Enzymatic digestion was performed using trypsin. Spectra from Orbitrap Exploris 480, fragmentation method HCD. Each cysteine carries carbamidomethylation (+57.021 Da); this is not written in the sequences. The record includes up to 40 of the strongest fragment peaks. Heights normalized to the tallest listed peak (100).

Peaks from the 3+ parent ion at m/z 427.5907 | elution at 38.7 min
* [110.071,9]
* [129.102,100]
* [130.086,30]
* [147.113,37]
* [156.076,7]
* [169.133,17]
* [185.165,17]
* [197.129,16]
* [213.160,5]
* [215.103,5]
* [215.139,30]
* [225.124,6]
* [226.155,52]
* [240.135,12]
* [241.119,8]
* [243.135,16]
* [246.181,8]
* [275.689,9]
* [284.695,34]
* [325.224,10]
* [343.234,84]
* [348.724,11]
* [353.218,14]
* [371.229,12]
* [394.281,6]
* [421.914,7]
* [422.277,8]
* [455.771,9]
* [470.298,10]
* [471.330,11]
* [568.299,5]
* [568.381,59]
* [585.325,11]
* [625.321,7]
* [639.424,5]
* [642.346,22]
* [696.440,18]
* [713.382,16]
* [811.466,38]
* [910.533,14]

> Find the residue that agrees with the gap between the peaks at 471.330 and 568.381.
The gap equals 97.051 and corresponds to proline (P), which has a residue mass of 97.053.

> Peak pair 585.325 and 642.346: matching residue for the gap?
The match is glycine (G): gap 57.021, residue mass 57.021.

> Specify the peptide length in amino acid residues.
The peptide is 12 residues long.

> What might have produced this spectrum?
KELVDGAPKPVK
Reliability: firm

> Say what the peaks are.
mz,ion
129.102,y(1)-18
130.086,y(1)-17
147.113,y(1)
169.133,internal PV-28
185.165,internal LV-28
197.129,internal PV
213.160,internal LV
215.103,internal VD
215.139,internal EL-28
225.124,internal EL-18
226.155,internal PK
240.135,b(2)-18
241.119,b(2)-17
243.135,internal EL
246.181,y(2)
284.695,y(5)^2
325.224,y(3)-18
343.234,y(3)
348.724,y(7)^2
353.218,b(3)-18
371.229,b(3)
421.914,prec-17^3
422.277,internal PKPV
455.771,y(9)^2
470.298,b(4)
471.330,y(4)
568.299,b(5)-17
568.381,y(5)
585.325,b(5)
625.321,b(6)-17
639.424,y(6)
642.346,b(6)
696.440,y(7)
713.382,b(7)
811.466,y(8)
910.533,y(9)

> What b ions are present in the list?
b3, b4, b5, b6 and b7.

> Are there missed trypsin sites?
1, namely after K1.

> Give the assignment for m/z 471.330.
m/z: 471.330 | Ion: y(4) | Description: the last 4 residues (KPVK), charge 1+